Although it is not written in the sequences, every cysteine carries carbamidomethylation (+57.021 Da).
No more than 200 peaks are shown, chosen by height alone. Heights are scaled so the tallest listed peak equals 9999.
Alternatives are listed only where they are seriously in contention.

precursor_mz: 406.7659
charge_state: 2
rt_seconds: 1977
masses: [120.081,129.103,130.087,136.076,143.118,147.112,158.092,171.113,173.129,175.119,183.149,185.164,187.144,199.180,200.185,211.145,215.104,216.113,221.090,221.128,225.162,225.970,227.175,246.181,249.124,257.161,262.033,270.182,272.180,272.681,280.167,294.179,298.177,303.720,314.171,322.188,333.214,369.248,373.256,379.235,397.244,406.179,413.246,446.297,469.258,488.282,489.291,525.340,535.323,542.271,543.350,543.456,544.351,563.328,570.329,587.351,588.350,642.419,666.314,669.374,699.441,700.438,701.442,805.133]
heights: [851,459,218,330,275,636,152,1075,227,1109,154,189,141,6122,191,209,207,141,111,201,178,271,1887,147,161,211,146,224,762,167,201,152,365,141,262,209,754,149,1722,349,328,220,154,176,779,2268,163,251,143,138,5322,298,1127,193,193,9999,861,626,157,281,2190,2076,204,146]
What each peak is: 129.103: y1-18 | 130.087: y1-17 | 143.118: a2 | 147.112: y1 | 171.113: b2 | 246.181: y2 | 270.182: b3 | 272.180: y5^2 | 272.681: y5^2+i | 280.167: internal PLS-18 | 298.177: internal PLS | 333.214: y3 | 397.244: internal VPLS | 446.297: y4 | 525.340: y5-18 | 543.350: y5 | 544.351: y5+i | 642.419: y6 | 699.441: y7
Interpretation: LGVPLSVK, 99%
Matched intensity: 31%
Precursor neutral mass: 811.517 Da
Stretches of unproven order: none

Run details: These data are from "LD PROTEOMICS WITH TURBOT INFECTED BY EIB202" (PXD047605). Sample: Scophthalmus maximus. Sample conditions: material: liver lipid droplets; time: 48 hours post-injection; treatment: PBS injection (control). Proteins were digested with trypsin. Acquisition details: instrument Q Exactive HF, fragmentation HCD.